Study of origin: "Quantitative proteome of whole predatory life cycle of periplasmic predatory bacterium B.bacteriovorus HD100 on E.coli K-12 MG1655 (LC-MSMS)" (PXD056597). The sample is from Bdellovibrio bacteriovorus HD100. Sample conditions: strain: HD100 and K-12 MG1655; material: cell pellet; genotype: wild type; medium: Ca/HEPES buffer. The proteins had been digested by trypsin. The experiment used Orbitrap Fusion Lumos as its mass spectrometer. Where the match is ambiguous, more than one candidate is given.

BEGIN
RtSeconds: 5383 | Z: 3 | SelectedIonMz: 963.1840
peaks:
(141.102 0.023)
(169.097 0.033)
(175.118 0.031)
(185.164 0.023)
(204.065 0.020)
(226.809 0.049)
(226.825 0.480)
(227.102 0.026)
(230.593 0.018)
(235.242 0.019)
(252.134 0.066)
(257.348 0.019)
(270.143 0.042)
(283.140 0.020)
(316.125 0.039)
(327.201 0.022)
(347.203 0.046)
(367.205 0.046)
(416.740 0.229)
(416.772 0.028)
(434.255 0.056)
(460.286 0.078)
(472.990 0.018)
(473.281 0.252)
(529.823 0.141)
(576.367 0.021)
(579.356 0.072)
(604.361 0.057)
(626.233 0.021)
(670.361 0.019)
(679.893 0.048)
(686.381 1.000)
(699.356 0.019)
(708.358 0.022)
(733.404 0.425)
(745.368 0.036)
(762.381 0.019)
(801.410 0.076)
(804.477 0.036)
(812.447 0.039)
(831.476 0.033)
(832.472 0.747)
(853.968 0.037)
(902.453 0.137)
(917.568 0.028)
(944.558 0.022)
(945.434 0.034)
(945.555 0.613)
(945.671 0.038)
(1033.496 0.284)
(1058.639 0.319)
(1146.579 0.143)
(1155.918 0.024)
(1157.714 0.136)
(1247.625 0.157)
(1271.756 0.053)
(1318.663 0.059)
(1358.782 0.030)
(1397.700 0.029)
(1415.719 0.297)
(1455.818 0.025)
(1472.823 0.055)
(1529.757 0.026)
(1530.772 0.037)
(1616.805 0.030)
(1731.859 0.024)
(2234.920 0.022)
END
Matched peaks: y1 = 175.118, y3 = 347.203, y4 = 460.286, y6 = 686.381, y7 = 801.410, y8 = 902.453, y9 = 1033.496, y10 = 1146.579, y11 = 1247.625, y12 = 1318.663, y13 = 1415.719, y13++ = 708.358, y14 = 1529.757, y15 = 1616.805, b1 = 434.255, b3 = 604.361, b4 = 733.404, b5 = 832.472, b6 = 945.555, b7 = 1058.639, b8 = 1157.714, b9 = 1271.756, b10 = 1358.782, b11 = 1472.823, y13-H2O = 1397.700, y13-H2O++ = 699.356, a3 = 576.367, a5 = 804.477, internal PA-CO = 141.102, internal PA = 169.097, internal PE = 227.102, internal PAT-H2O = 252.134, internal PAT = 270.143, internal NPA = 283.140, internal NSN = 316.125, internal LVN = 327.201, y14 13C = 1530.772
Top hit: (tmtpro)-EGLEVILVNSNPATIMTDPEIATR - 99%
Chemical formula: C119[13C]7H212N30[15N]2O42S | Calculated monoisotopic mass: 2886.5333 Da | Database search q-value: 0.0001 | Residues the ladder does not order: G2-L3, P19-E20, A22-T23